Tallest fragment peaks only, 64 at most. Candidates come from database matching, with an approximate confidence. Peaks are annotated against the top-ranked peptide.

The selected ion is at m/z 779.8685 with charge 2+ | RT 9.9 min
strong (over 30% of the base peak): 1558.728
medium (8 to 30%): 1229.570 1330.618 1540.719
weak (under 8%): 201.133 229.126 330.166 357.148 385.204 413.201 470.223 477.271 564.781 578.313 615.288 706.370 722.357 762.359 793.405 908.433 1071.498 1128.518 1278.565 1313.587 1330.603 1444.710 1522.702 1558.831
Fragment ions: 477.27 is y4; 578.31 is y5 +T; 706.37 is y6 +Q; 793.41 is y7 +S; 908.43 is y8 +D; 1071.50 is y9 +Y; 1128.52 is y10 +G; 1229.57 is y11 +T; 615.29 is y11++; 1330.62 is y12 +T; 722.36 is y13++ +L; 330.17 is b3 +DLT; 1313.59 is y12-NH3; 413.20 is b4-H2O; 470.22 is b5-H2O; 1558.73 is prec
Proposed sequence: DLTTGYDSQTSDKK
Conf.: 0.99
Chemical formula: C64H103N17O28
Theoretical neutral mass: 1557.7158 Da
Precursor mass error: +4.2 ppm
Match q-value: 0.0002
Source protein: Phosphoglucomutase, putative (PBANKA_1210900, A0A509ATT9)
Observed mass: 1557.722 Da

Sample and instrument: The proteins were cleaved with trypsin. Run on timsTOF Pro.